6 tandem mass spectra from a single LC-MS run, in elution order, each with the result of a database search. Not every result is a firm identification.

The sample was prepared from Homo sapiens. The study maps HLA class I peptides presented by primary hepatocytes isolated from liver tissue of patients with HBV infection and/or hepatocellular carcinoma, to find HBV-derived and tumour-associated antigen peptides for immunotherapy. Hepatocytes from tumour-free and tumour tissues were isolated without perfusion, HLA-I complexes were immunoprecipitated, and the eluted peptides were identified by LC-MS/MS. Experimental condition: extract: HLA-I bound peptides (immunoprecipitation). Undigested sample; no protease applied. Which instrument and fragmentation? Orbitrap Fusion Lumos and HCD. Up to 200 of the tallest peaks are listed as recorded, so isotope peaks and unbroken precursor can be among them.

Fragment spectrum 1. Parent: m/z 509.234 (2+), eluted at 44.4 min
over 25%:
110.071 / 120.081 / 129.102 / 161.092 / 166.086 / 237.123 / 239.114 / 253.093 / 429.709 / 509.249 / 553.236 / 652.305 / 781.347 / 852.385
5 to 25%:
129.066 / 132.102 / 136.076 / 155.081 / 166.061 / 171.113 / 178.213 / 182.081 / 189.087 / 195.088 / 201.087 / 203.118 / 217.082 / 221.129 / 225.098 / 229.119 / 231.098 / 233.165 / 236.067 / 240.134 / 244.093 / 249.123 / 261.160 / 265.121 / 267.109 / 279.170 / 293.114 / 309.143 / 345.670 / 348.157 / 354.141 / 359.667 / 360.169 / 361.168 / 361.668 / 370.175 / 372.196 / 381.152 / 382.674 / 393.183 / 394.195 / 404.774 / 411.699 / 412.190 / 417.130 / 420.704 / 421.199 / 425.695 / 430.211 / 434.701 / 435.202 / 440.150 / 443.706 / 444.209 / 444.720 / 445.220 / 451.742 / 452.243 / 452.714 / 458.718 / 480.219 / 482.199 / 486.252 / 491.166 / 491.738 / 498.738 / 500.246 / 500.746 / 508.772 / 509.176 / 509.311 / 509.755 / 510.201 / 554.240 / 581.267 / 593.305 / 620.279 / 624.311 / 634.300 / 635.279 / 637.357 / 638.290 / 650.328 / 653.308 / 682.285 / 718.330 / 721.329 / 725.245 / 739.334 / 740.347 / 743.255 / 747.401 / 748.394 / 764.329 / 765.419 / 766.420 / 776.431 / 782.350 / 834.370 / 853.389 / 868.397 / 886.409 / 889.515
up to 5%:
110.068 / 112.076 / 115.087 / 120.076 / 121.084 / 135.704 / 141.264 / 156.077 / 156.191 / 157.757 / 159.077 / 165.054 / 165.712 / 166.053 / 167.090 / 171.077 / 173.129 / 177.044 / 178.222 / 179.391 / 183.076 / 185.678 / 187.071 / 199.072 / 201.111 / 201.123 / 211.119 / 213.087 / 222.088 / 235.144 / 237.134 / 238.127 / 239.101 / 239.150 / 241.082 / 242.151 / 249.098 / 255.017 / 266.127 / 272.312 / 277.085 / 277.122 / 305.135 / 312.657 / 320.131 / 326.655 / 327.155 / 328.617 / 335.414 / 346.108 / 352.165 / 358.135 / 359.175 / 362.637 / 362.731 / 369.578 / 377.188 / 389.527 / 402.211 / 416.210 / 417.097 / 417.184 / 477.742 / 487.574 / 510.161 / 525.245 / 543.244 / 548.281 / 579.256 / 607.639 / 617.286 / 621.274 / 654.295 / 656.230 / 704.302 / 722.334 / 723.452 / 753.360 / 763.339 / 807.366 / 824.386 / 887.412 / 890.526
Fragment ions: 110.071 -> imm(H) | 120.081 -> imm(F) | 121.084 -> imm(F) 13C | 166.086 -> y1 | 167.090 -> y1 13C | 211.119 -> a2 | 237.123 -> y2 | 238.127 -> y2 13C | 239.114 -> b2 | 277.122 -> b5++ | 326.655 -> b6++ | 327.155 -> b6++ 13C | 348.157 -> y3-H2O | 354.141 -> b3 | 381.152 -> int HDQ | 482.199 -> b4 | 525.245 -> a5 | 553.236 -> b5 | 554.240 -> b5 13C | 624.311 -> a6 | 634.300 -> b6-H2O | 635.279 -> b6-NH3 | 652.305 -> b6 | 653.308 -> b6 13C | 763.339 -> b7-H2O | 781.347 -> b7 | 782.350 -> b7 13C | 824.386 -> a8 | 834.370 -> b8-H2O | 852.385 -> b8 | 853.389 -> b8 13C
What it could be:
1) THDQAVEAF	confident, 99%
PTMs: none
Matched intensity: 33%

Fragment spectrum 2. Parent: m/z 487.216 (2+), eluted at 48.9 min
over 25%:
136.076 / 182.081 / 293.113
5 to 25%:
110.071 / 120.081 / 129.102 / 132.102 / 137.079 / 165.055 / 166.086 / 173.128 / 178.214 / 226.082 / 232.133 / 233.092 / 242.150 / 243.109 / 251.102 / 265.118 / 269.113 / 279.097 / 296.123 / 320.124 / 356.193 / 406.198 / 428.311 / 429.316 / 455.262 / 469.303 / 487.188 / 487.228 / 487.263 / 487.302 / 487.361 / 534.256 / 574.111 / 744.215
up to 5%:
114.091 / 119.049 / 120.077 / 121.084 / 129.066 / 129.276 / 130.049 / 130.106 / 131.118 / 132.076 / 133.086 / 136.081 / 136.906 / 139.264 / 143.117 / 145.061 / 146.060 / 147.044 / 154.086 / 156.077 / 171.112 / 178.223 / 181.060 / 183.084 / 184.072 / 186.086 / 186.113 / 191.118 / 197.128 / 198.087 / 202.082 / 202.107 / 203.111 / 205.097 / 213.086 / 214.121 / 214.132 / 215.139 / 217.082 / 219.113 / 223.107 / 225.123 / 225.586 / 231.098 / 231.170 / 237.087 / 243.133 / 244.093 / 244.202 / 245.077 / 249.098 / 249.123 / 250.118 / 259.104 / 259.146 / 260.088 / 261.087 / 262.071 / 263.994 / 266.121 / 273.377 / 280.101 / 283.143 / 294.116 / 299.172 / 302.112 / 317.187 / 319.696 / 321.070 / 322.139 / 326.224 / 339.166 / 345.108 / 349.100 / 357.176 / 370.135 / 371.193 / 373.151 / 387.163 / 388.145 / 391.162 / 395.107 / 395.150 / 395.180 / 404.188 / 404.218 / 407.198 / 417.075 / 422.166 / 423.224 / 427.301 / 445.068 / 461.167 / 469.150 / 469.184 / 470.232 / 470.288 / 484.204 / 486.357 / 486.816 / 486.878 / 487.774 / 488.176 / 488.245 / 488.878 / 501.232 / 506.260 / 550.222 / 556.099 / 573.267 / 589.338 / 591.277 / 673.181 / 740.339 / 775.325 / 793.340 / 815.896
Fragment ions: 136.076 -> imm(Y) | 137.079 -> imm(Y) 13C | 145.061 -> int GS | 182.081 -> y1 | 183.084 -> y1 13C | 184.072 -> int SN-H2O | 186.086 -> int QG | 202.082 -> int SN | 215.139 -> int EL-CO | 225.123 -> int EL-H2O | 242.150 -> int LQ | 243.133 -> int EL | 259.104 -> int GSN | 265.118 -> a2 | 266.121 -> a2 13C | 279.097 -> y2-NH3 | 280.101 -> y2-NH3 13C | 293.113 -> b2 | 294.116 -> b2 13C | 296.123 -> y2 | 299.172 -> int LQG | 371.193 -> int ELQ | 387.163 -> int QGSN | 406.198 -> b3 | 407.198 -> b3 13C | 422.166 -> y4-H2O | 506.260 -> a4 | 534.256 -> b4 | 550.222 -> y5-H2O | 573.267 -> b5-H2O | 591.277 -> b5 | 775.325 -> b7-NH3 | 793.340 -> y7-NH3
What it could be:
1) YELQGSNY	probable, 95%
PTMs: none
Matched intensity: 40%

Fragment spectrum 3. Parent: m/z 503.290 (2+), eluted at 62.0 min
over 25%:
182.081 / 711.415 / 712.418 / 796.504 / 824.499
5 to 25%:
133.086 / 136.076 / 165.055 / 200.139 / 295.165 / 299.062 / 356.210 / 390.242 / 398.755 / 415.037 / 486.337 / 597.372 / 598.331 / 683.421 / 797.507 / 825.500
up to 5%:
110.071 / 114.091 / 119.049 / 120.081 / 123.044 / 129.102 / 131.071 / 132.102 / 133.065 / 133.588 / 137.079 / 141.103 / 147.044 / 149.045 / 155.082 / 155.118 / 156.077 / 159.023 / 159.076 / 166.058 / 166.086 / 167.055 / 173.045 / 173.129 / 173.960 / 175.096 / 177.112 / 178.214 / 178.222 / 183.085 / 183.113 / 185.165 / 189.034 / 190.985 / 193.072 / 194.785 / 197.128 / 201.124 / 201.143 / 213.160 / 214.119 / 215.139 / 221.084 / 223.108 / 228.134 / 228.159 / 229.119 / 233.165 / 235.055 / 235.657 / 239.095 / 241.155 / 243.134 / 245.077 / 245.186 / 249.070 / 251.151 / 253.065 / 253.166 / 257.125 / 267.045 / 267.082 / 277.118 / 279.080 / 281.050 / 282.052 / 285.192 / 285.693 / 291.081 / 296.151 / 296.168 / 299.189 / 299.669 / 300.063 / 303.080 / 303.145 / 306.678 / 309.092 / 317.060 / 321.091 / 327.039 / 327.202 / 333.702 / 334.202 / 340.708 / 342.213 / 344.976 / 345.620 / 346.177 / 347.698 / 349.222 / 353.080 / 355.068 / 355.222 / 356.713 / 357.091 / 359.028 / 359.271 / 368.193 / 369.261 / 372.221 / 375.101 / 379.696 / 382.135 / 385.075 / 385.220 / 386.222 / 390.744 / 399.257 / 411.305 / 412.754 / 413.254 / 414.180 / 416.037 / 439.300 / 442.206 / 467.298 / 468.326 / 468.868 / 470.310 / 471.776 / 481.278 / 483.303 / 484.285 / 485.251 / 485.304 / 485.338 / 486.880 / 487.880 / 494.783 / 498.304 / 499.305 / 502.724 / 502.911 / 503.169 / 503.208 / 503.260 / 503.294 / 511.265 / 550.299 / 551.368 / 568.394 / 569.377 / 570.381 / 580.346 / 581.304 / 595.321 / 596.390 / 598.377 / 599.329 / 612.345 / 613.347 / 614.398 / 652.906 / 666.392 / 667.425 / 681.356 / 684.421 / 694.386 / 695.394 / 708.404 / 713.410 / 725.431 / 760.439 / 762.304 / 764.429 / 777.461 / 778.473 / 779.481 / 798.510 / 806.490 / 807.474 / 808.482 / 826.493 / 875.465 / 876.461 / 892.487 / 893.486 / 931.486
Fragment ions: 136.076 -> imm(Y) | 137.079 -> imm(Y) 13C | 182.081 -> y1 | 183.085 -> y1 13C | 185.165 -> int LV-CO | 200.139 -> int NI-CO | 201.124 -> a2 | 201.143 -> int NI-CO 13C | 213.160 -> int LV | 214.119 -> int VN | 228.134 -> int NI | 229.119 -> b2 | 295.165 -> y2 | 296.168 -> y2 13C | 299.189 -> b5++ | 327.202 -> int LVN | 347.698 -> b6-NH3++ | 356.210 -> b6++ | 356.713 -> b6++ 13C | 368.193 -> b3-NH3 | 369.261 -> int RLV | 385.220 -> b3 | 386.222 -> b3 13C | 412.754 -> b7++ | 413.254 -> b7++ 13C | 470.310 -> a4 | 481.278 -> b4-NH3 | 483.303 -> int RLVN | 484.285 -> int DRLV | 498.304 -> b4 | 499.305 -> b4 13C | 503.294 -> prec++ | 569.377 -> a5 | 570.381 -> a5 13C | 580.346 -> b5-NH3 | 597.372 -> b5 | 598.377 -> b5 13C | 683.421 -> a6 | 684.421 -> a6 13C | 694.386 -> b6-NH3 | 695.394 -> b6-NH3 13C | 711.415 -> b6 | 712.418 -> b6 13C | 760.439 -> y6-NH3 | 777.461 -> y6 | 796.504 -> a7 | 797.507 -> a7 13C | 798.510 -> a7 13C2 | 806.490 -> b7-H2O | 807.474 -> b7-NH3 | 808.482 -> b7-NH3 13C | 824.499 -> b7 | 825.500 -> b7 13C | 875.465 -> y7-NH3 | 876.461 -> y7-NH3 13C | 892.487 -> y7 | 893.486 -> y7 13C
What it could be:
1) IDRLVNIY	probable, 95%
PTMs: none
Matched intensity: 63%

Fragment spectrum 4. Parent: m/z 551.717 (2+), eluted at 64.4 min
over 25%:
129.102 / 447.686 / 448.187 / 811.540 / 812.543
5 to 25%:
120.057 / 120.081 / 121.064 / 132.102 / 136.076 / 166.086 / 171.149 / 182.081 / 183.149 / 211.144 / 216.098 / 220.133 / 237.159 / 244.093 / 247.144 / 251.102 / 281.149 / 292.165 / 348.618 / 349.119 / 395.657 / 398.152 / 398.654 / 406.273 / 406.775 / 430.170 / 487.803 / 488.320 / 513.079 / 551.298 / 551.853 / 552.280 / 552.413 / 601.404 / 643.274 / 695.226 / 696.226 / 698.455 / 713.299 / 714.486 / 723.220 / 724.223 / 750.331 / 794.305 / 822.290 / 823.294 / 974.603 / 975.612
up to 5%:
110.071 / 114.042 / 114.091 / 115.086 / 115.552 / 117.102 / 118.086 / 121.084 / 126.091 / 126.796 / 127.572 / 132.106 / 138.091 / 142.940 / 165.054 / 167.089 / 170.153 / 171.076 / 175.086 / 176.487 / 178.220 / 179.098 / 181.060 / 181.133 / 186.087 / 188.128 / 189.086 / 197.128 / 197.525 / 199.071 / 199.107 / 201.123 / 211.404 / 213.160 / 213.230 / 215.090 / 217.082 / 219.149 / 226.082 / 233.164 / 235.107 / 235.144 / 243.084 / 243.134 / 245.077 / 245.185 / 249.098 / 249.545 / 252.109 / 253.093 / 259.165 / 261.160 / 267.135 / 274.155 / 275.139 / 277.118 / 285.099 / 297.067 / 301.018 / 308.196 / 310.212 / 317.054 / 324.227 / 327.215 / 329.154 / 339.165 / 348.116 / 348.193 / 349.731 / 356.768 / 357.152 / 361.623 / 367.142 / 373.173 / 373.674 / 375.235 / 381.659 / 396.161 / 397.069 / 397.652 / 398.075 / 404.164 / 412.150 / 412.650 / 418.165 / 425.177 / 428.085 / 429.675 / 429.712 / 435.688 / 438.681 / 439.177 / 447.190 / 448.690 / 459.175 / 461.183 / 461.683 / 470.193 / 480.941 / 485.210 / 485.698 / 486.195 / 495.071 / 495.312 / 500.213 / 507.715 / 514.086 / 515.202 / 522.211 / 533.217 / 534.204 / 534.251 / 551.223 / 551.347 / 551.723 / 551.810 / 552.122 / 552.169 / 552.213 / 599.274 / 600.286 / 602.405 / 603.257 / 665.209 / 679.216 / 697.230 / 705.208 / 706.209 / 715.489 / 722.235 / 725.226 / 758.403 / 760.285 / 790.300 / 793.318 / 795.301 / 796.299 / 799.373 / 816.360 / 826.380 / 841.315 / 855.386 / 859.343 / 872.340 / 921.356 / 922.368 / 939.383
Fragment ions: no assignments
What it could be: none found
A peptide near this m/z would explain some peaks: KYPLLISRI, 2+, precursor 551.85. Ions: 132.102 -> y1 | 292.165 -> b2 | 375.235 -> y3 | 488.320 -> y4 | 601.404 -> y5 | 714.486 -> y6 | 811.540 -> y7 | 974.603 -> y8

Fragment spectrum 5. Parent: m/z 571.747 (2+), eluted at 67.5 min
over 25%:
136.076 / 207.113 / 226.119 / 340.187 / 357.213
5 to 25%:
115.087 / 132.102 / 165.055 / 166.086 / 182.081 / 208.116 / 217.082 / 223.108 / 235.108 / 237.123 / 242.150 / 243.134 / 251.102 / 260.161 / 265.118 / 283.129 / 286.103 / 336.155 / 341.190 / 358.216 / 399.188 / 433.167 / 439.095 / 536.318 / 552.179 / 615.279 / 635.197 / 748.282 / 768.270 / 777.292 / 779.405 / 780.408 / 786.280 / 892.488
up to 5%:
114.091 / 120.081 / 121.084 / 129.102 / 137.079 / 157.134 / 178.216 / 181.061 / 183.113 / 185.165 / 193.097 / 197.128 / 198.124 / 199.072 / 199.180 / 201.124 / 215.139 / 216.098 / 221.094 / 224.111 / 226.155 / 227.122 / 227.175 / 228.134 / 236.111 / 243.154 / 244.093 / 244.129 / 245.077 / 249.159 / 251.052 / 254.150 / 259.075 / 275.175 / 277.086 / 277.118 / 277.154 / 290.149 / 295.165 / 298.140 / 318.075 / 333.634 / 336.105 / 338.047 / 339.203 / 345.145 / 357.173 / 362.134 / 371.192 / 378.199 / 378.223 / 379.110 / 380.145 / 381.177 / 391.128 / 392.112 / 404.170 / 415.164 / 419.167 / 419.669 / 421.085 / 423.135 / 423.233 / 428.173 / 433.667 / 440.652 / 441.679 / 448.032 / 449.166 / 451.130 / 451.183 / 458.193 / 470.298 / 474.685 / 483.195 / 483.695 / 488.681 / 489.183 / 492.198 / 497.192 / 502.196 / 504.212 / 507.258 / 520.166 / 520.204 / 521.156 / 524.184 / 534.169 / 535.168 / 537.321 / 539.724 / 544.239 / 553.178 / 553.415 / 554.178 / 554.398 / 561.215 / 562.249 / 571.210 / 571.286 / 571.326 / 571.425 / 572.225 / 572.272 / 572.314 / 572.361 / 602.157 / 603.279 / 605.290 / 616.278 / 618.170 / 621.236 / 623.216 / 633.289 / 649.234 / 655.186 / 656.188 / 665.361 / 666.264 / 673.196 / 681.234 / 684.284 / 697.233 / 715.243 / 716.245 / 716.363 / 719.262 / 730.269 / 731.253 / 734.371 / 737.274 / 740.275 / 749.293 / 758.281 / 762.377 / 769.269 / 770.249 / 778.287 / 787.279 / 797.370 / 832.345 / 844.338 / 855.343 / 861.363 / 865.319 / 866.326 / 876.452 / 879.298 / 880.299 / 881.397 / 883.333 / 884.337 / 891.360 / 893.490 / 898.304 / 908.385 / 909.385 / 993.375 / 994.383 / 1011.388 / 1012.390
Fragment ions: 114.091 -> y1-H2O | 132.102 -> y1 | 136.076 -> imm(Y) | 137.079 -> imm(Y) 13C | 226.119 -> int PAG | 227.122 -> int PAG 13C | 242.150 -> y3-H2O | 243.154 -> y3-H2O 13C | 249.159 -> a2 | 260.161 -> y3 | 277.154 -> b2 | 339.203 -> y4-H2O | 357.213 -> y4 | 358.216 -> y4 13C | 362.134 -> int YTD-H2O | 378.199 -> b3 | 380.145 -> int YTD | 562.249 -> b5-H2O | 758.281 -> a7 | 768.270 -> b7-H2O | 769.269 -> b7-H2O 13C | 786.280 -> b7 | 787.279 -> b7 13C | 855.343 -> a8 | 865.319 -> b8-H2O | 866.326 -> b8-H2O 13C | 883.333 -> b8 | 884.337 -> b8 13C | 993.375 -> b10-H2O | 994.383 -> b10-H2O 13C | 1011.388 -> b10 | 1012.390 -> b10 13C
What it could be:
1) LYTDSCCPAGI	possible, 50%

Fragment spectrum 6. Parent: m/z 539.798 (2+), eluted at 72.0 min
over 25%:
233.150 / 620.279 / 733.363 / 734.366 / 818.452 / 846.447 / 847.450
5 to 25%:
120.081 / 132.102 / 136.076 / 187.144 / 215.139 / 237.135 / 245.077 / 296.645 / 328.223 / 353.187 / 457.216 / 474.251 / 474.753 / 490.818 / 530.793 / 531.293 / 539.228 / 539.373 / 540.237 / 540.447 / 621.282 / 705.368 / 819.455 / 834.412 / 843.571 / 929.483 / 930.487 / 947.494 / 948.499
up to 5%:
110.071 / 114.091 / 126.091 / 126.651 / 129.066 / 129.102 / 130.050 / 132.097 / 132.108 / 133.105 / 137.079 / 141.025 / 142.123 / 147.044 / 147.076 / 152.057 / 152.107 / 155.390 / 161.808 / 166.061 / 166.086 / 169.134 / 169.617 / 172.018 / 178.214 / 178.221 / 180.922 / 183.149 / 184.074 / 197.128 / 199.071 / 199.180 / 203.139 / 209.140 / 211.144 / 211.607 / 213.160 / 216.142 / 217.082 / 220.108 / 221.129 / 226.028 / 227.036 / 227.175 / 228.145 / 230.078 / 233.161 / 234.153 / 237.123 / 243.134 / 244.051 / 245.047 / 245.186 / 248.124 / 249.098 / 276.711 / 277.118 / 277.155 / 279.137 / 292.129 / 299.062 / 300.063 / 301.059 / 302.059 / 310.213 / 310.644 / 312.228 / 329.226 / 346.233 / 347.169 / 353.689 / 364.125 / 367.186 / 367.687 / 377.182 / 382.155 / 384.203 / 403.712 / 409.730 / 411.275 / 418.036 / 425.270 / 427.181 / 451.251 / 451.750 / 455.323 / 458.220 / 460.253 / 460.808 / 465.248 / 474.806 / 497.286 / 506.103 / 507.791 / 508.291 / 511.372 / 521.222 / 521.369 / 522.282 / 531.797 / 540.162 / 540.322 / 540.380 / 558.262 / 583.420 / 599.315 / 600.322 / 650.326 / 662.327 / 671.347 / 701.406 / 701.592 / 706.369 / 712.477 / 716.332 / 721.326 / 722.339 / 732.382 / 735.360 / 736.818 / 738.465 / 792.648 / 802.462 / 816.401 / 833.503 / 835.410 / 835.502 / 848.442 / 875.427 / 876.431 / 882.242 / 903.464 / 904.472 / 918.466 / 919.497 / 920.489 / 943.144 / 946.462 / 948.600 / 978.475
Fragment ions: 114.091 -> y1-H2O | 132.102 -> y1 | 133.105 -> y1 13C | 136.076 -> imm(Y) | 137.079 -> imm(Y) 13C | 199.180 -> int LL-CO | 215.139 -> y2-H2O | 216.142 -> y2-H2O 13C | 220.108 -> b4-H2O++ | 227.175 -> int LL | 228.145 -> b2 | 230.078 -> int ND | 233.150 -> y2 | 234.153 -> y2 13C | 277.155 -> int YL | 310.644 -> b5++ | 328.223 -> y3-H2O | 329.226 -> y3-H2O 13C | 346.233 -> y3 | 367.186 -> b6++ | 367.687 -> b6++ 13C | 457.216 -> b4 | 458.220 -> b4 13C | 465.248 -> b8-H2O++ | 474.251 -> b8++ | 474.753 -> b8++ 13C | 530.793 -> prec-H2O++ | 531.293 -> prec-H2O++ 13C | 531.797 -> prec-H2O++ 13C2 | 620.279 -> b5 | 621.282 -> b5 13C | 705.368 -> a6 | 706.369 -> a6 13C | 716.332 -> b6-NH3 | 733.363 -> b6 | 734.366 -> b6 13C | 818.452 -> a7 | 819.455 -> a7 13C | 846.447 -> b7 | 847.450 -> b7 13C | 919.497 -> a8 | 929.483 -> b8-H2O | 930.487 -> b8-H2O 13C | 947.494 -> b8 | 948.499 -> b8 13C
What it could be:
1) ARNDYLLTL	probable, 95%
PTMs: none
Matched intensity: 66%